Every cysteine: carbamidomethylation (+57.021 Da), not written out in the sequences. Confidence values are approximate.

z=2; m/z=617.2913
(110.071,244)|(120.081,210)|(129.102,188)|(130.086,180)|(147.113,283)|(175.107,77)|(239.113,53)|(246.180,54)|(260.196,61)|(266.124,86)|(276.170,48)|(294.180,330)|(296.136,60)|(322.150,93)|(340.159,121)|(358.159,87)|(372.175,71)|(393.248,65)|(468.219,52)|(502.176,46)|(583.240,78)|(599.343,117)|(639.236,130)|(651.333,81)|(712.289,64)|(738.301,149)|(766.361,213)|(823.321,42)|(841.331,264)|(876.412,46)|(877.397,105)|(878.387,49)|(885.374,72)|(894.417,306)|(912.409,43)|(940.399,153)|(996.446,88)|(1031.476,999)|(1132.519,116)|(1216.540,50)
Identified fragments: 147.113 (y_1 +K), 294.180 (y_2 +F), 393.248 (y_3 +V), 651.333 (y_5 +EE), 766.361 (y_6 +D), 894.417 (y_7 +Q), 1031.476 (y_8 +H), 1132.519 (y_9 +T), 340.159 (b_3 +TTH), 468.219 (b_4 +Q), 583.240 (b_5 +D), 712.289 (b_6 +E), 841.331 (b_7 +E), 940.399 (b_8 +V), 129.102 (y_1-H2O), 130.086 (y_1-NH3), 276.170 (y_2-H2O), 876.412 (y_7-H2O), 877.397 (y_7-NH3), 322.150 (b_3-H2O), 823.321 (b_7-H2O), 175.107 (a_2), 239.113 (internal-TH), 266.124 (internal-HQ), 358.159 (internal-EEV), 502.176 (internal-QDEE), 110.071 (H immonium), 120.081 (F immonium)
Peptide call: TTHQDEEVFK - 99%
Chemical formula: C53H80N14O20
Calculated mass: 1232.5673 Da
Share of listed intensity explained: 83%
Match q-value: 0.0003

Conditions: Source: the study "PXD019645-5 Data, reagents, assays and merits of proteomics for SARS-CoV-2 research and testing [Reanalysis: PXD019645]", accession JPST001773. Protease for the digest: trypsin. Tandem mass spectra were obtained on Orbitrap Fusion Lumos.